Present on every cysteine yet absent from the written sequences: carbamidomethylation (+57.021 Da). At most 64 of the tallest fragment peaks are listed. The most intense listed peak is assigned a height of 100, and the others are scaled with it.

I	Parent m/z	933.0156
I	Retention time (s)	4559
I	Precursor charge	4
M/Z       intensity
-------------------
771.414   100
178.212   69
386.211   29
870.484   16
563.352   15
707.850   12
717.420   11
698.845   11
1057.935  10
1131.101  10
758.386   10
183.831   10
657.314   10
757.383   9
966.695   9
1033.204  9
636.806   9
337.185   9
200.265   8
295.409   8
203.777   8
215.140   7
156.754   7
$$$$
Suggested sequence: LSFPSAHATSTTAAAVLLAQTTGVPAPALLVPPMALSR (prob. 60%)
Precursor neutral mass: 3728.033 Da
Interpreted peaks: 337.185 = int(PAPA), 386.211 = y7++, 563.352 = int(PAPALL), 636.806 = b13++, 698.845 = b15-H2O++, 707.850 = b15++, 757.383 = b16++, 771.414 = y7, 870.484 = y8

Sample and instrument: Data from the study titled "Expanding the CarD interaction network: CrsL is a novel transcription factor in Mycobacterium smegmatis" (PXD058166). The sample material stems from Mycolicibacterium smegmatis. Sample details: material: cells; genotype: wild type (untagged); time: stationary phase (24 h); medium: Middlebrook 7H9 with 0.2% glycerol and 0.05% Tween 80; extract: anti-FLAG immunoprecipitation eluate. Protease for the digest: trypsin. Measured on Orbitrap Fusion Lumos (HCD).